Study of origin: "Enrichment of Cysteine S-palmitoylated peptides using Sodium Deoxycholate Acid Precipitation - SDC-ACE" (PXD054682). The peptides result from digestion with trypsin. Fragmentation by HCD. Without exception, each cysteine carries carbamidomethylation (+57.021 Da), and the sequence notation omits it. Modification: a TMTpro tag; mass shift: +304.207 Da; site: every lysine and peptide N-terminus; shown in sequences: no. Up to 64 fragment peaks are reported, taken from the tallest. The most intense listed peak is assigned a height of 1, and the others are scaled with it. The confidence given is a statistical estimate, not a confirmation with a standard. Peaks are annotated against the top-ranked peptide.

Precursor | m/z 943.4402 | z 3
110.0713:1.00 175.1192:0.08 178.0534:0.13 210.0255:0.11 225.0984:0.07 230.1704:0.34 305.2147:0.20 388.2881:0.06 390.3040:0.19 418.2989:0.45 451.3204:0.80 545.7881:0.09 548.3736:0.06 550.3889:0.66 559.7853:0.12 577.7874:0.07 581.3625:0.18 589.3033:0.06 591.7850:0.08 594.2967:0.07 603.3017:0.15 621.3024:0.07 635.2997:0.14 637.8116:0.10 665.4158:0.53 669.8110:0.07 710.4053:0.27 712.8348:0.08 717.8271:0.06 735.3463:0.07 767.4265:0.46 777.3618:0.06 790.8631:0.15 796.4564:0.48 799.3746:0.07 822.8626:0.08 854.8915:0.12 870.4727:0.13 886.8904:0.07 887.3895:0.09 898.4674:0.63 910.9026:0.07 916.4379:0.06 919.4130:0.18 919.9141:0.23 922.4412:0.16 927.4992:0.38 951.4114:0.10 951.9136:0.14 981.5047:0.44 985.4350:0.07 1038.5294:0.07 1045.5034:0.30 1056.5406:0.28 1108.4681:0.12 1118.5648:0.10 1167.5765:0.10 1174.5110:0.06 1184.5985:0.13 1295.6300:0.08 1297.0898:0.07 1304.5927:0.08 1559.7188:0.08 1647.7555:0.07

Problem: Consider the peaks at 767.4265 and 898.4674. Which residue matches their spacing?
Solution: Between the peaks lies a gap of 131.0409, matching methionine (M), for which the residue mass is 131.0405.

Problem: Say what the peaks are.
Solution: 110.0713 (H immonium), 225.0984 (int(HS)), 305.2147 (cleaved tag), 390.3040 (a1), 418.2989 (b1), 451.3204 (y1), 550.3889 (y2), 581.3625 (b2), 591.7850 (b7 2+), 635.2997 (b8 2+), 665.4158 (y3), 669.8110 (b9-H2O 2+), 710.4053 (b3), 767.4265 (b4), 796.4564 (y4), 822.8626 (b11 2+), 870.4727 (a5), 886.8904 (b12 2+), 887.3895 (b12 2+ isotope), 898.4674 (b5), 927.4992 (y5), 951.4114 (b13 2+), 951.9136 (b13 2+ isotope), 981.5047 (b6-CH4SO), 1038.5294 (y6-H2O), 1045.5034 (b6), 1056.5406 (y6), 1118.5648 (b7-CH4SO), 1167.5765 (y7-NH3), 1184.5985 (y7), 1295.6300 (y8-NH3), 1559.7188 (y10)

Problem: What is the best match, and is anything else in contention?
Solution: IYEGMM[Oxidation]HSSCQQEMMDVK
Posterior probability: 0.99
Lower-ranked matches: none close